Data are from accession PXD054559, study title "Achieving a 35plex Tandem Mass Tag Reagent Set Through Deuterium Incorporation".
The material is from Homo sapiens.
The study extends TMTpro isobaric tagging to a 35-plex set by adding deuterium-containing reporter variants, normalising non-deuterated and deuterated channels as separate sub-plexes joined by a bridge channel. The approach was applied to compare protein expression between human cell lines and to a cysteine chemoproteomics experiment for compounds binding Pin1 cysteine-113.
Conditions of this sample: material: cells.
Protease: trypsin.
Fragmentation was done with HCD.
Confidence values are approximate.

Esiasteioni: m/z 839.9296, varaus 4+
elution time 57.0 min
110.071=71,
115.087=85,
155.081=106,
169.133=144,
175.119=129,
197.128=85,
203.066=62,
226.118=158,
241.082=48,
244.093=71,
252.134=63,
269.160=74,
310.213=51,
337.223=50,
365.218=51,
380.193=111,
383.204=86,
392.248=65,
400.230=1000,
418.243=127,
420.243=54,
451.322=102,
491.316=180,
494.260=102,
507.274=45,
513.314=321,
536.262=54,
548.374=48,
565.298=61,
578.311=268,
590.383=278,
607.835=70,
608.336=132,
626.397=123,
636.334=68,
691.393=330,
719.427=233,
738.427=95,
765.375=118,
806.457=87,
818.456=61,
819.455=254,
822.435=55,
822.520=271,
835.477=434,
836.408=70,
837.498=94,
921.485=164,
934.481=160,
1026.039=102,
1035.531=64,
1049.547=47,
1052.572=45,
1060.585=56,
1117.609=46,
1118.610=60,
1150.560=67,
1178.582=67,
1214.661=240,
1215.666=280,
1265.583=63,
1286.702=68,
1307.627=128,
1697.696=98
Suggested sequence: [TMTpro]-SVVESDQEEPPGLEAAEAPGPQPPQPLQR
ID confidence: moderate, 80%
Close rivals: [TMTpro]-SVVESDQEEPPGLEAAEAPGPQPPQLPQR, very low, 20%
Two adjacent residues could be the other way round.
Measured neutral mass: 3355.689 Da
Assignments (first sequence): 835.477 y7, 513.314 y4, 1215.666 y11 13C, 590.383 b3, 1214.661 y11, 719.427 b4, 491.316 b2, 921.485 b6, 226.118 internal APG, 175.119 y1, 1307.627 b9, 418.243 y7++, 380.193 internal PGPQ, 494.260 internal PPGLE, 738.427 y6, 806.457 b5, 607.835 y11++, 1178.582 b8, 392.248 b1, 252.134 internal PPG, 818.456 y7-NH3, 565.298 internal PPGLEA, 1118.610 y10 13C, 1060.585 y9, 365.218 internal PPGL, 1049.547 b7, 1117.609 y10
Looks chimeric with: [TMTpro]-DSALQDTDDSDDDPVLIPGAR, 3+, precursor 840.41. Ions: 400.230 y4, 507.274 b2, 578.311 b3, 626.397 y6, 691.393 b4, 819.455 b5, 822.520 y8, 934.481 b6, 1035.531 b7, 1052.572 y10, 1150.560 b8, 1265.583 b9, 1697.696 b13